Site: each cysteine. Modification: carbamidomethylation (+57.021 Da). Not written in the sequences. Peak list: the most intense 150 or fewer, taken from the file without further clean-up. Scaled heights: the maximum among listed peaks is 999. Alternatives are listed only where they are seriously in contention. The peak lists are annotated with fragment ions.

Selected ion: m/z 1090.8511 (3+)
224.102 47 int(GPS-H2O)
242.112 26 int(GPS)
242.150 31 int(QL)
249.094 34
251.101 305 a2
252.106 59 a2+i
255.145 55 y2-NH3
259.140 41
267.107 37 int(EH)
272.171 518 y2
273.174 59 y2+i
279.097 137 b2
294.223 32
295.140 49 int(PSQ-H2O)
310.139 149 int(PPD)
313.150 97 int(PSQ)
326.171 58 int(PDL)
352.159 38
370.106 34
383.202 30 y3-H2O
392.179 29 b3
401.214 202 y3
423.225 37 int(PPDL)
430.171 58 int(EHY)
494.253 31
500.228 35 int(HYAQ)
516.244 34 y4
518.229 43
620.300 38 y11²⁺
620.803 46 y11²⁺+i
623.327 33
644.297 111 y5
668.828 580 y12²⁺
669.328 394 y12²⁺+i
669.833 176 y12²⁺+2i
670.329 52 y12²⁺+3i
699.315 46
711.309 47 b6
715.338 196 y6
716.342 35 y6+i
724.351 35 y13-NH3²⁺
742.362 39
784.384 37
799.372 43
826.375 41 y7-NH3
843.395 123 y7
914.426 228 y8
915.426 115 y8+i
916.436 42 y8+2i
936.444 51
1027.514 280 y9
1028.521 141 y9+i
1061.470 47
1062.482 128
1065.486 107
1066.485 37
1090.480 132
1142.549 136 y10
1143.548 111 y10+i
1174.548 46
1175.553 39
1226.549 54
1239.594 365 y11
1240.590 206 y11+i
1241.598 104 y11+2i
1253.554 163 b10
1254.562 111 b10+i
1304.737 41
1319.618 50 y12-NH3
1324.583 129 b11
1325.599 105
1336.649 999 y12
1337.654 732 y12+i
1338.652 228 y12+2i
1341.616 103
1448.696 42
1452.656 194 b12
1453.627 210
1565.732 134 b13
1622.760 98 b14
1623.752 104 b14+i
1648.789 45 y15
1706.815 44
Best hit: DYLGDFIEHYAQLGPSQPPDLAQAQDEPR
Estimated confidence: very high, 99%
Mods: none; Formula: C145H212N38O49; Error: +1.5 ppm; Matched intensity: 84%; Bonds covered: 19 of 28; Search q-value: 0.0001; Source protein: Transcriptional activator protein Pur-alpha (PURA, Q00577); Location: 112-140; Taxon: Homo sapiens

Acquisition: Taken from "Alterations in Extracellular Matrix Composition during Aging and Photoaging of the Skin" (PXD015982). The material is from Homo sapiens. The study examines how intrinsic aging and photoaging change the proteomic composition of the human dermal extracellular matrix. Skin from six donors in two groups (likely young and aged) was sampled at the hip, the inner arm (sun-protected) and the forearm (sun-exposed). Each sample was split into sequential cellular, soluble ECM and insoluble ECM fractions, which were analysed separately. Recorded for this sample: material: skin, hip; extract: cellular fraction (NaCl/CHAPS). The protease used was trypsin. Data acquired on LTQ Orbitrap Velos.